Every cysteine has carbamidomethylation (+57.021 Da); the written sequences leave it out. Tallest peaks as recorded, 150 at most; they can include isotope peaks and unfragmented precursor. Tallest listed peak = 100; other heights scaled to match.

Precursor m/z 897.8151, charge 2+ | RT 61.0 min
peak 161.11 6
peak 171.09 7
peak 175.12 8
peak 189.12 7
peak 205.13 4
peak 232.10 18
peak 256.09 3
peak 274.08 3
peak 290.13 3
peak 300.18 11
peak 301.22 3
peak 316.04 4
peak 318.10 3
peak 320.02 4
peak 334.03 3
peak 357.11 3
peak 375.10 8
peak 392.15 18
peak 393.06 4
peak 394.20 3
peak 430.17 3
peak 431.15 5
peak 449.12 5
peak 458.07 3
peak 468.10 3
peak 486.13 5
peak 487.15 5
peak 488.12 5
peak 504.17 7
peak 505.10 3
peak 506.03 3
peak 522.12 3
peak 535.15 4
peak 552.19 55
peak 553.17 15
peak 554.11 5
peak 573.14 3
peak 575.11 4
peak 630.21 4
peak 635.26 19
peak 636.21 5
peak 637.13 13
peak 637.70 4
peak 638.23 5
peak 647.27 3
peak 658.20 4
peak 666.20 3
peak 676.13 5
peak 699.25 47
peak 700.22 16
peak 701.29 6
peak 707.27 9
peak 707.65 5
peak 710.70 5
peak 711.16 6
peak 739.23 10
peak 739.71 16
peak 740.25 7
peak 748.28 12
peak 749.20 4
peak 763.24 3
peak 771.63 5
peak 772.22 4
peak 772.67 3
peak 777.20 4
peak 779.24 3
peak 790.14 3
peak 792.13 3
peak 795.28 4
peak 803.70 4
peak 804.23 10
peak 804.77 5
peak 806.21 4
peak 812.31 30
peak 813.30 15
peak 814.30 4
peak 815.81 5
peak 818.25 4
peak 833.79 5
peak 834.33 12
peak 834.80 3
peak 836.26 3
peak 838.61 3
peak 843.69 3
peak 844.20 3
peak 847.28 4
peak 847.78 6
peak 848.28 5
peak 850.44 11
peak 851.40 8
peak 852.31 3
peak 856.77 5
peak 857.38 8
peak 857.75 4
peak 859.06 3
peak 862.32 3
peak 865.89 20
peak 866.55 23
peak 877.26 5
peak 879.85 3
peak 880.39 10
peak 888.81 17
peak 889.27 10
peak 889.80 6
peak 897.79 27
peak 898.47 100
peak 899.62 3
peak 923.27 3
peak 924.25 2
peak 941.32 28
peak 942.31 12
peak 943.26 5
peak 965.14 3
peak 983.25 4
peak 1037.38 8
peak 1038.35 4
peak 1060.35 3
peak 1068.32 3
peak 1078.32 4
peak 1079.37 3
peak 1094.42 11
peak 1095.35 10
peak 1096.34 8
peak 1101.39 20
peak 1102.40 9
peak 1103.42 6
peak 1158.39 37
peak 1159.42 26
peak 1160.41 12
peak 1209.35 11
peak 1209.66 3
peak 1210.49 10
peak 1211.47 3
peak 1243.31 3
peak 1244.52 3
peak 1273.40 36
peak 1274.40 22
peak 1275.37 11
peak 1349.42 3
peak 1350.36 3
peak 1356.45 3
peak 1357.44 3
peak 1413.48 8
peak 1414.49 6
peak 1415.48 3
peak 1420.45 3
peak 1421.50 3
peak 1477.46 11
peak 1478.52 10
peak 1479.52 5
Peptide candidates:
#1 TSEGM[Oxidation]DGCELM[Oxidation]CCGR | almost certain
Modifications: oxidation on M5 and oxidation on M11; Formula: C64H107N21O29S5; Calculated mass: 1793.6147 Da; Precursor mass error: +0.5 ppm; Intensity explained: 46%; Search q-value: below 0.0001; Neutral mass: 1793.616 Da
Peak assignments: 175.12 y1 +R, 232.10 y2 +G, 392.15 y3 +C, 552.19 y4 +C, 699.25 y5 +M[Oxidation], 812.31 y6 +L, 941.32 y7 +E, 1101.39 y8 +C, 1158.39 y9 +G, 1273.40 y10 +D, 1420.45 y11 +M[Oxidation], 710.70 y11++, 1477.46 y12 +G, 739.23 y12++, 847.28 y14++ +SE, 189.12 b2 +TS, 318.10 b3 +E, 375.10 b4 +G, 522.12 b5 +M[Oxidation], 637.13 b6 +D, 983.25 b9 +GCE, 1243.31 b11 +LM[Oxidation], 535.15 y4-NH3, 923.27 y7-H2O, 171.09 b2-H2O, 300.18 b3-H2O, 357.11 b4-H2O, 504.17 b5-H2O, 676.13 b7-H2O, 836.26 b8-H2O, 1078.32 b10-H2O, 161.11 a2, 290.13 a3, 666.20 a7, 888.81 precursor-H2O++, 393.06 y3 M+1, 505.10 b5-H2O M+1, 553.17 y4 M+1, 700.22 y5 M+1, 813.30 y6 M+1, 942.31 y7 M+1, 1079.37 b10-H2O M+1, 1102.40 y8 M+1, 1159.42 y9 M+1, 1274.40 y10 M+1, 1421.50 y11 M+1, 1478.52 y12 M+1

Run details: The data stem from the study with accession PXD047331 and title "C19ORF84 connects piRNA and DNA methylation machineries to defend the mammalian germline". Material from Mus musculus was analysed. Cleavage enzyme: trypsin. Instrument: Orbitrap Fusion Lumos; fragmentation: HCD. The fragment scans are low resolution (about ±0.5 m/z).